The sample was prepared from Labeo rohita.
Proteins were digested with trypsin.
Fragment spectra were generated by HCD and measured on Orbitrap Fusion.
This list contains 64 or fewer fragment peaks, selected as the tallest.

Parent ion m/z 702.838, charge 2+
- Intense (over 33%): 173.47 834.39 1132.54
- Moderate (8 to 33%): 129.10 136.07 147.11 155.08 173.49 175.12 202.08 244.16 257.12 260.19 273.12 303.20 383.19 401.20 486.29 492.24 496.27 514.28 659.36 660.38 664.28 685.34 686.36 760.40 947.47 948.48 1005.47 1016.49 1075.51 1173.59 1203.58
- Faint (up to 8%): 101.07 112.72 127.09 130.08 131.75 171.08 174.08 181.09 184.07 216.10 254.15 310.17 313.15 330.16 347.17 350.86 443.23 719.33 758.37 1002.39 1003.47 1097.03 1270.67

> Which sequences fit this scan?
- NSAGQLGLGDTTDR, near certain, 99%

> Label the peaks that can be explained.
101.07: immonium Q, 174.08: a2, 175.12: y1, 184.07: b2-H2O, 202.08: b2, 216.10: int SAG, 257.12: int AGQ, 273.12: b3, 664.28: y6, 834.39: y8, 947.47: y9, 1132.54: y11, 1203.58: y12

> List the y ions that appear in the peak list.
y1, y6, y8, y9, y11 and y12.

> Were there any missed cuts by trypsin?
Missed sites: 0.

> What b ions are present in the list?
b2 and b3.

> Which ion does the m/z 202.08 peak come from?
That's b2 at m/z 202.08, in other words the first 2 residues (NS), charge 1+.